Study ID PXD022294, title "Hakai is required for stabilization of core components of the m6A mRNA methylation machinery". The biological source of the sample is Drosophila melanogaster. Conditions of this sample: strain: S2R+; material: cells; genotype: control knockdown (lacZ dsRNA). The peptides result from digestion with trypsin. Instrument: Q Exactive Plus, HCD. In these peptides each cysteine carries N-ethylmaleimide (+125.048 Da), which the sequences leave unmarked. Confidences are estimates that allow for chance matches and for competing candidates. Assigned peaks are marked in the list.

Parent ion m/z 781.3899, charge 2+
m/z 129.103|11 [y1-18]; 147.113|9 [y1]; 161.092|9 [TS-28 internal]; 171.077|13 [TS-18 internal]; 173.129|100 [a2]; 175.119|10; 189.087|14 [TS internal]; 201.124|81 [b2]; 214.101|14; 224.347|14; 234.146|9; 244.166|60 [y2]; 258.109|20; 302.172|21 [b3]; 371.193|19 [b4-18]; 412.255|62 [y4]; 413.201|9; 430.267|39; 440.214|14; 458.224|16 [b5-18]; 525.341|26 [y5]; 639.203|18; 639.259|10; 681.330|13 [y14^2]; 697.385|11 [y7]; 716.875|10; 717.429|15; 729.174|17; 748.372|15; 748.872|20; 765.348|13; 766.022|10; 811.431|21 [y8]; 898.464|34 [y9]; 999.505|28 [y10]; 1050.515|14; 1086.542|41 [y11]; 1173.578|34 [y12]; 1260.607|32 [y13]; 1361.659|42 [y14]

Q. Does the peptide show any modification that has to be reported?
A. No modifications to list.

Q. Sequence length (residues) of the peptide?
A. 16 amino acid residues.

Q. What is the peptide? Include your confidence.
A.
1. TVTSSSTSNGDLPAPK, 0.99